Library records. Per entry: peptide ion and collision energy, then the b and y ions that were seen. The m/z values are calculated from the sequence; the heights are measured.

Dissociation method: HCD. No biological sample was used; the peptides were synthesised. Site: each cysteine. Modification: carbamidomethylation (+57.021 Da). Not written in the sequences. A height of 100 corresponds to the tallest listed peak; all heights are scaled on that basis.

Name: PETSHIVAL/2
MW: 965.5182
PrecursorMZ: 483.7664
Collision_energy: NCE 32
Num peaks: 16
132.10 13 y1
203.14 18 y2
227.10 7 b2
276.62 33 b5 2+
302.21 2 y3
328.15 3 b3
333.17 49 b6 2+
382.70 19 b7 2+
415.18 2 b4
418.22 6 b8 2+
552.24 100 b5
665.33 26 b6
740.43 1 y7
764.39 6 b7
835.43 3 b8
869.47 1 y8

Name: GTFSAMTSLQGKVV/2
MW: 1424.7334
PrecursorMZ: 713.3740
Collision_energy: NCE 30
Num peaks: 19
118.09 28 y1
159.08 31 b2
217.15 62 y2
306.14 28 b3
345.25 28 y3
393.18 31 b4
402.27 81 y4
464.21 29 b5
530.33 34 y5
595.25 24 b6
643.41 22 y6
696.30 21 b7
730.45 57 y7
831.49 100 y8
962.53 95 y9
1033.57 67 y10
1120.60 74 y11
1209.59 14 b12
1267.67 16 y12

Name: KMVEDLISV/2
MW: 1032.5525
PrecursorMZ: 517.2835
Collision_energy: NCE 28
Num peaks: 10
118.09 23 y1
205.12 100 y2
318.20 2 y3
359.21 4 b3
458.74 5 b8 2+
488.25 4 b4
603.28 15 b5
716.36 60 b6
829.45 61 b7
916.48 13 b8

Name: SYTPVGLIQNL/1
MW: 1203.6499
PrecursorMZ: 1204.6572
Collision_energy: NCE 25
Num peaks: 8
374.20 14 y3
657.39 12 y6
718.38 39 b7
831.46 55 b8
853.51 100 y8
954.56 32 y9
959.52 20 b9
1073.56 14 b10

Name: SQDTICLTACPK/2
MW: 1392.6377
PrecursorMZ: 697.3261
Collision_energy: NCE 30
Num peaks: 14
147.11 5 y1
216.10 53 b2
244.17 20 y2
331.12 19 b3
404.20 23 y3
432.17 24 b4
475.23 13 y4
545.26 3 b5
576.28 27 y5
689.37 25 y6
849.40 100 y7
962.48 28 y8
1063.53 25 y9
1178.55 61 y10